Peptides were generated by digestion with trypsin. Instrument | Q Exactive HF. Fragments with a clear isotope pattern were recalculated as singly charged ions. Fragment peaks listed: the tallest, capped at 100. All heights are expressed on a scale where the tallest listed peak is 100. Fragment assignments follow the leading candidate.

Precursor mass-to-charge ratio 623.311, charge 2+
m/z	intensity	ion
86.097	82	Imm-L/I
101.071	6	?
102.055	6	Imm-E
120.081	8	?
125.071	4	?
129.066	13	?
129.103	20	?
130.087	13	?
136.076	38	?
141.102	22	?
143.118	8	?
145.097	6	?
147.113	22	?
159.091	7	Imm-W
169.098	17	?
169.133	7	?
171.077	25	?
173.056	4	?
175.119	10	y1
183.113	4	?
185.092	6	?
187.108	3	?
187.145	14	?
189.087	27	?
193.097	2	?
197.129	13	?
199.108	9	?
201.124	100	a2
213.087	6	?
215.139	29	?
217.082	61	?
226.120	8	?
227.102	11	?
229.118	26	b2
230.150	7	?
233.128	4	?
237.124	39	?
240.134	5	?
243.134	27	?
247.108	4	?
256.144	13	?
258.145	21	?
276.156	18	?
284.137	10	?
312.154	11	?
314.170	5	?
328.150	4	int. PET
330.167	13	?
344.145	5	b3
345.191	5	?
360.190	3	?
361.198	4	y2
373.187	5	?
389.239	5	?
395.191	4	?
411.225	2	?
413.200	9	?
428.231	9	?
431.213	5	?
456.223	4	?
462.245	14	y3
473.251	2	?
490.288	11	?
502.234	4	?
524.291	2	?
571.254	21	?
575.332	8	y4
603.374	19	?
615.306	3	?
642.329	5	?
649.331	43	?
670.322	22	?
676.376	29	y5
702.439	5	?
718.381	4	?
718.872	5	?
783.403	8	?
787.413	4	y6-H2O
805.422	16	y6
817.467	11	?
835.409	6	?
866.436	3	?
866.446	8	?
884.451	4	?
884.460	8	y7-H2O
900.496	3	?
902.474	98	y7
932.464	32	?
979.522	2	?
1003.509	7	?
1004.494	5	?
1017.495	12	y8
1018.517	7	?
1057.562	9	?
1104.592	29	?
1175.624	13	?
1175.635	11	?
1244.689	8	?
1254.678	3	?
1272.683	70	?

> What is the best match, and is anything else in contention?
DIDPETITWR, probability 99%

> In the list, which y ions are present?
y1, y2, y3, y4, y5, y6, y7 and y8.

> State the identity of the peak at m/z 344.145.
At m/z 344.145 the ion is b3, which denotes the first 3 residues (DID), charge 1+.

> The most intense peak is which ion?
The identity of the m/z 201.124 peak is a2: the first 2 residues (DI), charge 1+, minus CO.